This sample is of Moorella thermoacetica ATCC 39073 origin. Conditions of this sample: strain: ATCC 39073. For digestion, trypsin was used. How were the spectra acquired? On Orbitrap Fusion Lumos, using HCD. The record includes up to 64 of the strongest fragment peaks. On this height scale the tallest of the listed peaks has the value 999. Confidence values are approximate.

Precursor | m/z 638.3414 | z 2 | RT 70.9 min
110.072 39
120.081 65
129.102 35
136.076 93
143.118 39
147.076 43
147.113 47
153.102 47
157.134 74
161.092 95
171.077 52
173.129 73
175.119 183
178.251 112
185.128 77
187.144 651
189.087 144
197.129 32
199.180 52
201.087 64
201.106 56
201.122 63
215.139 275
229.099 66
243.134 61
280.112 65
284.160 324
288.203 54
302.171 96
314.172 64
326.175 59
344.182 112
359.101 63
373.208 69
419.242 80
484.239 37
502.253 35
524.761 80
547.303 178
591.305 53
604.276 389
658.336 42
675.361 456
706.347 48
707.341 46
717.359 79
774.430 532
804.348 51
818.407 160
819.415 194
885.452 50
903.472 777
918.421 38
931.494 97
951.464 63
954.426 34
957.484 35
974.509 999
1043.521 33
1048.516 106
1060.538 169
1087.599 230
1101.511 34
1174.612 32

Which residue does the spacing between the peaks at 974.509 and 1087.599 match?
The step is 113.090; leucine or isoleucine (L/I) has residue mass 113.084 and matches it.

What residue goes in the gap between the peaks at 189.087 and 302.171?
The gap equals 113.084 and corresponds to leucine or isoleucine (L/I), which has a residue mass of 113.084.

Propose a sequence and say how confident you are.
STLANMVAAELR (0.99)

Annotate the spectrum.
  175.119 y1
  288.203 y2
  903.472 y8
  974.509 y9
  1087.599 y10
  189.087 b2
  302.171 b3
  373.208 b4
  717.359 b7
  957.484 y9-NH3
  171.077 b2-H2O
  284.160 b3-H2O
  161.092 a2
  314.172 internal AEL

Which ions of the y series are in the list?
y1, y2, y8, y9 and y10.